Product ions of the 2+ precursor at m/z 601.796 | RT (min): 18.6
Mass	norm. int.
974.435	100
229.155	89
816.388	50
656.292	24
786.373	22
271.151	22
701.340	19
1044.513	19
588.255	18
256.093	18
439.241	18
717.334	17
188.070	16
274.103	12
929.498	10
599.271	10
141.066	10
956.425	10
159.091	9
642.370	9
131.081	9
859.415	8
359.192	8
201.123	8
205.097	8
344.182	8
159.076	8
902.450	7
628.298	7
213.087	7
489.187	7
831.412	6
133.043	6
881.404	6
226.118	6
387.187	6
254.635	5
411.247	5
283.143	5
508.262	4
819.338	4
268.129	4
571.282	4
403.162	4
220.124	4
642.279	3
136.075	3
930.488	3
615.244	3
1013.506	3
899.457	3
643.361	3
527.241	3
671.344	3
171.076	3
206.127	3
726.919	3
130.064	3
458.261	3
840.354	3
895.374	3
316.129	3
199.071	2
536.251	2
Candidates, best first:
* GTDIVRGC[+57.0215]DPL, firm
Molecular formula: C49H83N15O18S
Protein: ADAMTS-like protein 2 (Adamtsl2, Q7TSK7)
Observed mass: 1201.577 Da
Explained peaks:
229.155  y2+
344.182  y3+
717.334  y6+
1044.513  y9+
159.076  b2+
274.103  b3+
387.187  b4+
859.415  b8+
974.435  b9+
536.251  b10++
141.066  b2-H2O+
256.093  b3-H2O+
956.425  b9-H2O+
527.241  b10-H2O++
131.081  a2+
359.192  a4+
831.412  a8+
213.087  int(DP)
489.187  int(RGC[+57.0215]D)
133.043  imm C(cam)

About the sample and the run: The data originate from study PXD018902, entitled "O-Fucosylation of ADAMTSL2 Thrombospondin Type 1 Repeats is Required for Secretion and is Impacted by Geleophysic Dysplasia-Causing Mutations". Material from Mus musculus was analysed. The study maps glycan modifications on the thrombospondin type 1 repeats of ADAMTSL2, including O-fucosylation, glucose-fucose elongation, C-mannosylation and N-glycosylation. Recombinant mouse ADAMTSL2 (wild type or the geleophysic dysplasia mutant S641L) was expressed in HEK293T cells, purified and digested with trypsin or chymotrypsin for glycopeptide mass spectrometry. Experimental condition: strain: HEK293T (expression host); material: purified recombinant ADAMTSL2-Myc-6xHis protein. Digestion enzyme: chymotrypsin. Instrument = Q Exactive; fragmentation = HCD.